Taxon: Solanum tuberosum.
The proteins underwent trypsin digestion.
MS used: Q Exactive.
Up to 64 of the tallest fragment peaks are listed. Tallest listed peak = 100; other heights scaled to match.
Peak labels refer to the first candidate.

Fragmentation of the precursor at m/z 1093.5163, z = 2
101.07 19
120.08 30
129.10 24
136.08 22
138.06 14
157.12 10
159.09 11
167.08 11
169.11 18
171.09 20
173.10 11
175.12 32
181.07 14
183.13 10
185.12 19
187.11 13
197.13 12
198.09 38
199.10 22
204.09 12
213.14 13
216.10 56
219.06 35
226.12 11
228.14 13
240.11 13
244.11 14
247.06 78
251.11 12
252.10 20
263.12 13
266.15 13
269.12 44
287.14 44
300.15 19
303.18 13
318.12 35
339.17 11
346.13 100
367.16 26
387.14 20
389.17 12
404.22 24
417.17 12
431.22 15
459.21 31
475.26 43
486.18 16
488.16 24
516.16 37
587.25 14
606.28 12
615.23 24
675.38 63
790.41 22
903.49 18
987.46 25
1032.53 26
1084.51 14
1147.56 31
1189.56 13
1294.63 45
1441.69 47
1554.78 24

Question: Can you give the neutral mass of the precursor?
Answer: 2185.018 Da, which is the difference m/z − 1.00728 multiplied by 2.

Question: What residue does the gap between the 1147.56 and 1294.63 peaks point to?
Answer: The gap comes to 147.07. The residue that fits is phenylalanine (F), residue mass 147.07.

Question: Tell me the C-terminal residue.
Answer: R, arginine.

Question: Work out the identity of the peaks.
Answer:
ion	m/z
y1 +R	175.12
y2 +Q	303.18
y3 +T	404.22
y4 +A	475.26
y6 +SI	675.38
y7 +D	790.41
y8 +L	903.49
y9 +E	1032.53
y10 +D	1147.56
y11 +F	1294.63
y12 +F	1441.69
y13 +L	1554.78
b2 +QS	216.10
b3 +A	287.14
b2-H2O	198.09
b3-H2O	269.12
b4-NH3	367.16
b5-NH3	516.16
b6-NH3	615.23
a1	101.07
prec-H2O++	1084.51
internal PC[+45.9877]-CO	219.06
internal PC[+45.9877]	247.06
internal PC[+45.9877]V	346.13
internal PC[+45.9877]VL	459.21
internal PC[+45.9877]VLF	606.28
imm F	120.08

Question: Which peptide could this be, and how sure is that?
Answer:
- QSAPC[+45.9877]VLFFDELDSIATQR [high]

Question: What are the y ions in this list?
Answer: y1, y2, y3, y4, y6, y7, y8, y9, y10, y11, y12 and y13.

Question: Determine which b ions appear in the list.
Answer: b2 and b3.